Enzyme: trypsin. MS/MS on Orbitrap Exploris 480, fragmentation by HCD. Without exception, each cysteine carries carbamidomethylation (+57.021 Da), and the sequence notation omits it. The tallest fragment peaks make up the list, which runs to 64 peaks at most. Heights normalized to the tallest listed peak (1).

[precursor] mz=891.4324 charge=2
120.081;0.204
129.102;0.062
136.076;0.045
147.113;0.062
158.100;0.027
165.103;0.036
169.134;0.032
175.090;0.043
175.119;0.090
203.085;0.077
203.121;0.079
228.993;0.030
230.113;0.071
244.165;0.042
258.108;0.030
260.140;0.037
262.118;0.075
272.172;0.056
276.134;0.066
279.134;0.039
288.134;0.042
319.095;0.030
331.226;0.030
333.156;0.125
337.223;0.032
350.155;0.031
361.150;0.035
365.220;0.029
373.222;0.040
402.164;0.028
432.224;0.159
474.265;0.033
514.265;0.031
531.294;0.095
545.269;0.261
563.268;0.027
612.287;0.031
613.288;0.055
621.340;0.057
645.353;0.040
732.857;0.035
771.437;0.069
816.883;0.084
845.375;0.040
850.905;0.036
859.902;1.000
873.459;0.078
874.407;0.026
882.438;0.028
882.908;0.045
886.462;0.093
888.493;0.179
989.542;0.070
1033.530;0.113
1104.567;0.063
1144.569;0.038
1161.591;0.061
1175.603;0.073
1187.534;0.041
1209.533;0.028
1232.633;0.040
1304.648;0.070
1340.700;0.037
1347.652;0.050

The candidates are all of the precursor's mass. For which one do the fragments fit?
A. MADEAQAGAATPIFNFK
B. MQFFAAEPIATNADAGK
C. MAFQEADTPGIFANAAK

MAFQEADTPGIFANAAK, listed as C. Matched ions (b and y): 2 for A, 1 for B and 10 for C.

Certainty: 99%
Interpreted peaks: 120.081 imm F | 129.102 y1-18 | 147.113 y1 | 175.090 a2 | 203.085 b2 | 333.156 internal FAN | 350.155 b3 | 474.265 y5 | 621.340 y6 | 882.908 precursor-17^2 | 888.493 y9 | 989.542 y10 | 1104.567 y11 | 1175.603 y12 | 1304.648 y13